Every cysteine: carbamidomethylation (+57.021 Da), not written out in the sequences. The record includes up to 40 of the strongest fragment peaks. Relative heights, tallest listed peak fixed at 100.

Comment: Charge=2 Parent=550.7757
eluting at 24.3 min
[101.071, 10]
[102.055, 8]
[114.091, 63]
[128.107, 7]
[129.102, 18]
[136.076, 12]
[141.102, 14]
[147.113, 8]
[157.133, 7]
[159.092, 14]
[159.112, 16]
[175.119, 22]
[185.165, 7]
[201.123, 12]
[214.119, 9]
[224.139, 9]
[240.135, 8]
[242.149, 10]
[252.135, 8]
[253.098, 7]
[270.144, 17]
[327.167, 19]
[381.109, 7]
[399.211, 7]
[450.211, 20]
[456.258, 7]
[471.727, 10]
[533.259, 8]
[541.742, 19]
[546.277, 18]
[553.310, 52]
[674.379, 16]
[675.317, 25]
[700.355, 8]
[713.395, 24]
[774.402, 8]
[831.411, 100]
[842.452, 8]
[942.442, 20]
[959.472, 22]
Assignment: [+42.0106]-VQGVEFSHR
P(correct): 99%
PTMs: acetylation on the N-terminus
Elemental formula: C48H73N15O15
Monoisotopic mass: 1099.5411 Da
Precursor mass error: -3.8 ppm
Explained intensity: 54%
Backbone bonds with an ion: 7 of 8
Source protein: Apolipoprotein B-100 (APOB, P04114)
Observed mass: 1099.537 Da
Stretches of unproven order: S7-H8
Assignments:
101.071  immonium Q
102.055  immonium E
114.091  a1
175.119  y1
242.149  a2
252.135  b2-H2O
270.144  b2
327.167  b3
399.211  y3
471.727  y8-NH3++
546.277  y4
675.317  y5
774.402  y6
831.411  y7
942.442  y8-NH3
959.472  y8

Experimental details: Species: Homo sapiens. Digestion: trypsin. Tandem mass spectra were obtained by HCD.